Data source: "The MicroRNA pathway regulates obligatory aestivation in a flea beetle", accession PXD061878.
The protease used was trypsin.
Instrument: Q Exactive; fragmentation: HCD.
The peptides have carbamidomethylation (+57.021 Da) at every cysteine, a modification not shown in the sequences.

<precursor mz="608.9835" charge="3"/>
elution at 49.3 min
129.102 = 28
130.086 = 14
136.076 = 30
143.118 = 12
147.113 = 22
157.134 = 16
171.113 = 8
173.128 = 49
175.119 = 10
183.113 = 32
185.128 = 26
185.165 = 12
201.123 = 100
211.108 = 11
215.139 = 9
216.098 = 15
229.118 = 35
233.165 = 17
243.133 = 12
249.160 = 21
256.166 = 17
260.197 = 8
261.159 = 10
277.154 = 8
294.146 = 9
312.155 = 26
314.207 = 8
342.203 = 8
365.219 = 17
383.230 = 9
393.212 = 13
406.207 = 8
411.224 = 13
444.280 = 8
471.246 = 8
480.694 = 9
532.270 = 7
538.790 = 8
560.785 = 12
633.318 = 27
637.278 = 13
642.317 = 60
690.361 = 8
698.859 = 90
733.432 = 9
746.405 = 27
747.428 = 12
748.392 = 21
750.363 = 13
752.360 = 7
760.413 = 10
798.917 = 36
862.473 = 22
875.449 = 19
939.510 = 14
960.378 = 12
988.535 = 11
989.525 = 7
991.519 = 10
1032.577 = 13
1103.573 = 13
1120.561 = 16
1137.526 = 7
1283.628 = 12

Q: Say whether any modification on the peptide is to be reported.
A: No, there is none to report.

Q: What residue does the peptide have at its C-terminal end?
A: K, that is, lysine.

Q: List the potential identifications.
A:
  EVTVLYEEDRFPSLK (99%)

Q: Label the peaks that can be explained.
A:
* 147.113 = y1
* 260.197 = y2
* 444.280 = y4
* 862.473 = y7
* 991.519 = y8
* 1120.561 = y9
* 560.785 = y9^2+
* 1283.628 = y10
* 642.317 = y10^2+
* 698.859 = y11^2+
* 748.392 = y12^2+
* 798.917 = y13^2+
* 229.118 = b2
* 129.102 = y1-H2O
* 130.086 = y1-NH3
* 633.318 = y10-H2O^2+
* 211.108 = b2-H2O
* 312.155 = b3-H2O
* 411.224 = b4-H2O
* 201.123 = a2
* 249.160 = internal-LY-CO
* 277.154 = internal-LY
* 314.207 = internal-TVL
* 136.076 = immonium Y
Probable second peptide in the scan: LDLELTVEER/2 at m/z 608.82, with y1 175.119, b3 342.203, b4 471.246, y4 532.270, y6 746.405, y7 875.449, y8 988.535